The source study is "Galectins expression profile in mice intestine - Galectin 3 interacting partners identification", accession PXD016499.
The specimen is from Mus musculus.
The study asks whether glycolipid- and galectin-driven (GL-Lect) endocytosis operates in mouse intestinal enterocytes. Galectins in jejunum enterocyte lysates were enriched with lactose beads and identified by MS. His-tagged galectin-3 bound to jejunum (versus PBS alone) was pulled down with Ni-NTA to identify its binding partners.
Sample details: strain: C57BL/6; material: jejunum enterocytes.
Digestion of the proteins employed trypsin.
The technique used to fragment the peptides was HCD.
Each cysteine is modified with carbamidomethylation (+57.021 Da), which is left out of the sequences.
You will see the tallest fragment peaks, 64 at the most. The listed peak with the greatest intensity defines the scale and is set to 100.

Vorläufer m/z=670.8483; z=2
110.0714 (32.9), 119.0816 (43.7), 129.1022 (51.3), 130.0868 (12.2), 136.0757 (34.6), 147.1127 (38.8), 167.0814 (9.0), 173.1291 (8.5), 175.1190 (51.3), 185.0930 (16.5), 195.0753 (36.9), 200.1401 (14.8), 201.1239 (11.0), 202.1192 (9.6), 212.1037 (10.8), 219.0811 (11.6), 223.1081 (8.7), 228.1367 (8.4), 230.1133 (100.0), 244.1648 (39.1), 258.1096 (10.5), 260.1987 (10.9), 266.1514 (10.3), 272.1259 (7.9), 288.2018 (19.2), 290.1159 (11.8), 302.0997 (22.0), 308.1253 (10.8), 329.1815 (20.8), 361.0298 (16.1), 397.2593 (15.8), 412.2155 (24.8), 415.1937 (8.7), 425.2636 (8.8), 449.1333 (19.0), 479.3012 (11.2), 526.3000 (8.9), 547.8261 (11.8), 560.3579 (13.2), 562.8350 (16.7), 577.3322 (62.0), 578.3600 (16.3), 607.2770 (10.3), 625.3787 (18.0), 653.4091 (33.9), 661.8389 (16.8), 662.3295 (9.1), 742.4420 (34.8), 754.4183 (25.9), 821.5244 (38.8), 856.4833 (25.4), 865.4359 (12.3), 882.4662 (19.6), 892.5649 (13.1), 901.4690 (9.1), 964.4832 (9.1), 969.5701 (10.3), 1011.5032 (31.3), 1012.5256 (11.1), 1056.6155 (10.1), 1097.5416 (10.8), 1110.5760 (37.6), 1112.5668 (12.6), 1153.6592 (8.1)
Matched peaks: 147.1127 [y1 +K], 260.1987 [y2 +L], 397.2593 [y3 +H], 526.3000 [y4 +E], 625.3787 [y5 +V], 754.4183 [y6 +E], 882.4662 [y7 +Q], 1011.5032 [y8 +E], 1110.5760 [y9 +V], 230.1133 [b2 +TQ], 329.1815 [b3 +V], 129.1022 [y1-H2O], 130.0868 [y1-NH3], 865.4359 [y7-NH3], 212.1037 [b2-H2O], 202.1192 [a2], 661.8389 [prec-NH3(2+)], 110.0714 [imm H]
Potential peptides:
#1 TQVEQEVEHLK isolated at M+1, probability 90%
Modified residues: none | Elemental formula: C57H94N16O21 | Explained intensity: 36% | Neutral mass: 1339.682 Da (M+1 peak)